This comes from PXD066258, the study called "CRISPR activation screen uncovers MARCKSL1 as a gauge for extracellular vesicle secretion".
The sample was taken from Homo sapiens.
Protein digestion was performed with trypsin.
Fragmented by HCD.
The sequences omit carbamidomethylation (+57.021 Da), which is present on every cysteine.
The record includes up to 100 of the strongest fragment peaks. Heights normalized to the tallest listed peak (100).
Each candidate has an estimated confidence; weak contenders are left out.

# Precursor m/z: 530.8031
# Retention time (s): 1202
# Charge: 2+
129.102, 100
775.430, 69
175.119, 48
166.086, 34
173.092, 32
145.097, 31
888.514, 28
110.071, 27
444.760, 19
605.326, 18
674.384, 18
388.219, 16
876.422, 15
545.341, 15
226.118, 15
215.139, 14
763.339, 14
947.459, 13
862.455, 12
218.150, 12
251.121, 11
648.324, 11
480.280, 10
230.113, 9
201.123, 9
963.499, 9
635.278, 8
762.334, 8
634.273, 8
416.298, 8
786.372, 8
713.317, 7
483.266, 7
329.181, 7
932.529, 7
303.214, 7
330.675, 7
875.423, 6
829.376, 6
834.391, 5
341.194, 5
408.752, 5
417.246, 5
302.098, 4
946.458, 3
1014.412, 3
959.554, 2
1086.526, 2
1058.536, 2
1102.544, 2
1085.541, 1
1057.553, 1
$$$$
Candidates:
1) TAITEKLER (0.99)
Elemental formula: C45H81N13O16
Theoretical neutral mass: 1059.5924 Da
Precursor mass error: -0.7 ppm
Bonds covered: 7 of 8
Source protein: Utrophin (UTRN, P46939)
Position in protein: 2304-2312
Organism: Homo sapiens
Residues whose order the peaks leave open: L7-E8
Assigned peaks: 175.119 [y1], 417.246 [y3], 545.341 [y4], 674.384 [y5], 775.430 [y6], 388.219 [y6++], 888.514 [y7], 444.760 [y7++], 959.554 [y8], 480.280 [y8++], 173.092 [b2], 329.181 [y5-NH3++], 145.097 [a2], 215.139 [int(IT)]